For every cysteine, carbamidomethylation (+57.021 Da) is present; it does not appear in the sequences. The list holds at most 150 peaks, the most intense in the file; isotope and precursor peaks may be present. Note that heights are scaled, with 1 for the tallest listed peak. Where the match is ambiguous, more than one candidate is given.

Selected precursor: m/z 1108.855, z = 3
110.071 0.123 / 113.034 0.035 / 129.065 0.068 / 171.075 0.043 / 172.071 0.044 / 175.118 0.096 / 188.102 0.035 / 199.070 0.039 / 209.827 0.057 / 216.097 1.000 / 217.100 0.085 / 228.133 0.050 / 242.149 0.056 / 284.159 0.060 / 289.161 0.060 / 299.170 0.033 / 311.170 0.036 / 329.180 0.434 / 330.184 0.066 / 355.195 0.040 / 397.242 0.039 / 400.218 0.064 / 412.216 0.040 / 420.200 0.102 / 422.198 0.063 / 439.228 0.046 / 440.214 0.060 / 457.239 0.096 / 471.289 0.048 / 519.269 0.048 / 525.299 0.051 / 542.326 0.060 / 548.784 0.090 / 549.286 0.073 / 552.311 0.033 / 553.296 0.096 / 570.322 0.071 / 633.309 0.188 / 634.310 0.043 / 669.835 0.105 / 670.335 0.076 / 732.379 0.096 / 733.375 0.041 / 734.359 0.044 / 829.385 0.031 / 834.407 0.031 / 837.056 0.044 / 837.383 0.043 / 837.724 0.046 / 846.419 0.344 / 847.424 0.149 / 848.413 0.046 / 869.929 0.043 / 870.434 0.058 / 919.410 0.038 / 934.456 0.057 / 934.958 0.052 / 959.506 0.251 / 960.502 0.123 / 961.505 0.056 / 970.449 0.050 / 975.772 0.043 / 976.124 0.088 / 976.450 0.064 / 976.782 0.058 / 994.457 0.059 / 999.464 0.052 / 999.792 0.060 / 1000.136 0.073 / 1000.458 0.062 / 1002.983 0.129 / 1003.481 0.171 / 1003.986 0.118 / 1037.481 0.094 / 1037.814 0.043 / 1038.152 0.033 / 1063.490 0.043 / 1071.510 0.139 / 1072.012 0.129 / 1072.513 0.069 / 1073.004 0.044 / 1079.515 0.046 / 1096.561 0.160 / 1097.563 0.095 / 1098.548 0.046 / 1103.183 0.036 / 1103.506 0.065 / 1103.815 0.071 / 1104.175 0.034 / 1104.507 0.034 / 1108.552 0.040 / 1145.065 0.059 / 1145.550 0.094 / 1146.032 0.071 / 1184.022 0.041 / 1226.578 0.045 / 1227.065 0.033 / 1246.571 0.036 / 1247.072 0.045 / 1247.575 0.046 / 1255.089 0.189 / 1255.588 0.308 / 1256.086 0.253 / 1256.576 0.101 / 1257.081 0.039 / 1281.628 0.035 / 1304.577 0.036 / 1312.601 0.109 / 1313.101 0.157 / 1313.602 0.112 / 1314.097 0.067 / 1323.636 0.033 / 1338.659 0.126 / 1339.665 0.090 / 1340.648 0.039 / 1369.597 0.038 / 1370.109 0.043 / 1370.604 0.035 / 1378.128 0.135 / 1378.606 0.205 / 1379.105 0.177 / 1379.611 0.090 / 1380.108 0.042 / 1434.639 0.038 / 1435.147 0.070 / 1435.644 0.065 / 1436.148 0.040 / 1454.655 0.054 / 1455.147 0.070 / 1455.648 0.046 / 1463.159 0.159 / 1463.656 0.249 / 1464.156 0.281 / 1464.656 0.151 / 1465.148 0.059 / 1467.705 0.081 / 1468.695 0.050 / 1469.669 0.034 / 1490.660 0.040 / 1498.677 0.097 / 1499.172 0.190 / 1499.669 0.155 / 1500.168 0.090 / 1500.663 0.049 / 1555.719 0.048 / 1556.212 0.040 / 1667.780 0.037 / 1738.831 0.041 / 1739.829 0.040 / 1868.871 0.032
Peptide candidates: not identified
Precursor neutral mass: 3323.543 Da

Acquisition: Proteins were subjected to digestion with trypsin. Measured on Q Exactive HF-X.